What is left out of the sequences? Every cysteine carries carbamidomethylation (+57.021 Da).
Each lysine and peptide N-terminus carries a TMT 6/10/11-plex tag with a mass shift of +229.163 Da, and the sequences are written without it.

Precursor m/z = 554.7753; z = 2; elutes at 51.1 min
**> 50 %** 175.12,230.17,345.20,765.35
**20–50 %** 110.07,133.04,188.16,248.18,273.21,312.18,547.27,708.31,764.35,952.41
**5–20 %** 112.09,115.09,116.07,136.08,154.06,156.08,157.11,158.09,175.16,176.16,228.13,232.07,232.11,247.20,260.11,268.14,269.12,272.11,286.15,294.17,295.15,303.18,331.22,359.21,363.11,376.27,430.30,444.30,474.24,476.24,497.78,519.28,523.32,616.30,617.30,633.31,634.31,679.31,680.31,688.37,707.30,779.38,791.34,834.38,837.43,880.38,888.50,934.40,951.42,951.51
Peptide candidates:
#1 N[Deamidated]MACVQR (near certain)
PTMs: deamidation on N1
Chemical formula: C41[13C]4H78N13[15N]O14S2
Error: -0.7 ppm
Explained intensity: 42%
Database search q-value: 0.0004
Protein match: Transgelin-2 (TAGLN2, P37802)
Observed mass: 1107.536 Da
Order not fixed by the main ion series: none
Annotated peaks:
mz,ion
175.12,y1
303.18,y2
633.31,y5
764.35,y6
345.20,b1
476.24,b2
547.27,b3
707.30,b4
157.11,y1-H2O
158.09,y1-NH3
286.15,y2-NH3
519.28,a3
679.31,a4
363.11,internal MAC
112.09,imm(R-NH3)
133.04,imm(C(cam))
230.17,intact tag

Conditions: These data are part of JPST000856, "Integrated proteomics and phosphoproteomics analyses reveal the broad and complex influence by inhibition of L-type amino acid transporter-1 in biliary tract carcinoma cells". The sample material stems from Homo sapiens. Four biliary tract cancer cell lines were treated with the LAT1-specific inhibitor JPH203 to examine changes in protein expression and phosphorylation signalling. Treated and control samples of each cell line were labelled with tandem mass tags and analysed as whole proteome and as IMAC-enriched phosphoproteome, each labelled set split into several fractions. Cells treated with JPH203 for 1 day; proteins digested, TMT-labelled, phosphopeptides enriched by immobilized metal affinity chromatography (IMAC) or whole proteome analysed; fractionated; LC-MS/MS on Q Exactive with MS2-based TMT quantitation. Sample details: strain: KKU-213; material: biliary tract cancer cells; extract: whole proteome. Proteolysis: trypsin. Mass spectrometer used: Q Exactive.